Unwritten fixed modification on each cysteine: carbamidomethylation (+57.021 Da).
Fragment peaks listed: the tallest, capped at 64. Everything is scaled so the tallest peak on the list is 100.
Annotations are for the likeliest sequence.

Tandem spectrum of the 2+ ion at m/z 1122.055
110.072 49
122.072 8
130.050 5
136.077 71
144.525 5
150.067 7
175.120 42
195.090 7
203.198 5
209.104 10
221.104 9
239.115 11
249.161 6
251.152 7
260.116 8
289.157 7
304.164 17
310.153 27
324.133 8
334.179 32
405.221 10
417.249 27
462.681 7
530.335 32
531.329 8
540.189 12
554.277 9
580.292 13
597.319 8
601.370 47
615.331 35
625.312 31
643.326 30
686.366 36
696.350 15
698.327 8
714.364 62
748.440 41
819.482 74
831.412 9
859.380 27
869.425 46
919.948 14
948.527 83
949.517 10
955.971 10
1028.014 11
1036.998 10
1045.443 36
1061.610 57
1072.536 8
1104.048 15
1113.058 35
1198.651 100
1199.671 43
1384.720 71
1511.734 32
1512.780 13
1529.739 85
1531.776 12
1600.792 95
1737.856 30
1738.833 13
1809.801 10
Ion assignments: 175.120 y1; 304.164 y2; 417.249 y3; 530.335 y4; 601.370 y5; 748.440 y6; 819.482 y7; 948.527 y8; 1061.610 y9; 1198.651 y10; 1384.720 y12; 859.380 b7; 1045.443 b9; 1113.058 parent-18^2+; 209.104 int. HA; 221.104 int. TH-18; 239.115 int. TH; 251.152 int. HL; 310.153 int. ATH; 324.133 int. GEH; 110.072 H immonium; 136.077 Y immonium
Peptide call: [+42.0106]-LYATHACGEHLEAFALLER [high]
Modifications: acetylation on the N-terminus
Chemical formula: C100H151N27O30S
Calculated monoisotopic mass: 2242.0841 Da
Share of listed intensity explained: 51%
Bonds covered: 11 of 18
From protein: Tyrosine 3-monooxygenase (TH, P07101)
Residues: 273-291
Organism: Homo sapiens
Residues the ladder does not order: L1-C7, G8-E9

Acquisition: The sample was prepared from Homo sapiens. The method of fragmentation was HCD.